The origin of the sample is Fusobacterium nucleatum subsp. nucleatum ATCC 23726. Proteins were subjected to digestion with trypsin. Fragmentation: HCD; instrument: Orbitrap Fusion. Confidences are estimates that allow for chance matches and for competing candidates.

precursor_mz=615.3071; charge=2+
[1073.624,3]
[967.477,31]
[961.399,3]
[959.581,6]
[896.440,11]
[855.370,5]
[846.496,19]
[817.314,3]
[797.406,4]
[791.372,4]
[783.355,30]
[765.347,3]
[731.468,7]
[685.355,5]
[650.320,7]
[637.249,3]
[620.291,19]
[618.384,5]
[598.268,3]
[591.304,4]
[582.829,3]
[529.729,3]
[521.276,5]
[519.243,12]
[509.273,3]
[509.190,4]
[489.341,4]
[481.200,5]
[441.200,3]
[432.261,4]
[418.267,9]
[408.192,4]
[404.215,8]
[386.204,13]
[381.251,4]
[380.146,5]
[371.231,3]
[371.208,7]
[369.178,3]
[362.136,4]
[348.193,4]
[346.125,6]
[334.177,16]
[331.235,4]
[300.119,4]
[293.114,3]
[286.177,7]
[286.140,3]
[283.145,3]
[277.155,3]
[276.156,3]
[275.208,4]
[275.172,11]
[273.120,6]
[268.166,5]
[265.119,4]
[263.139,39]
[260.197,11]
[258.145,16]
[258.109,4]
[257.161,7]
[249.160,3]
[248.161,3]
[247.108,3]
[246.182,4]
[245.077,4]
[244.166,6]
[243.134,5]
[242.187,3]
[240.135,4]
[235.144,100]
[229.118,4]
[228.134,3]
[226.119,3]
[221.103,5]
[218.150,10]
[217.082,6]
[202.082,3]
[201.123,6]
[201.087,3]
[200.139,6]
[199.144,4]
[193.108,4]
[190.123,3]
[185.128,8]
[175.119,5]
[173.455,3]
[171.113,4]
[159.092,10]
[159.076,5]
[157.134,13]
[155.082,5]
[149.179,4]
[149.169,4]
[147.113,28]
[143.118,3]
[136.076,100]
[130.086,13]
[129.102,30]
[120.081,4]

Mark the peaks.
m/z 147.113: y1
m/z 275.172: y2
m/z 404.215: y3
m/z 519.243: y4
m/z 620.291: y5
m/z 783.355: y6
m/z 896.440: y7
m/z 967.477: y8
m/z 263.139: b2
m/z 334.177: b3
m/z 129.102: y1-H2O
m/z 130.086: y1-NH3
m/z 257.161: y2-H2O
m/z 258.145: y2-NH3
m/z 386.204: y3-H2O
m/z 765.347: y6-H2O
m/z 235.144: a2
m/z 143.118: VA-CO internal
m/z 157.134: AL-CO internal
m/z 171.113: VA internal
m/z 185.128: AL internal
m/z 217.082: TD internal
m/z 245.077: DE internal
m/z 247.108: YT-H2O internal
m/z 249.160: LY-CO internal
m/z 258.109: EQ internal
m/z 265.119: YT internal
m/z 277.155: LY internal
m/z 346.125: TDE internal
m/z 348.193: ALY internal
m/z 362.136: YTD-H2O internal
m/z 380.146: YTD internal
m/z 509.190: YTDE internal
m/z 136.076: immonium Y

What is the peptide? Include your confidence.
YVALYTDEQK
How sure: secure, 99%
Alternatives: none close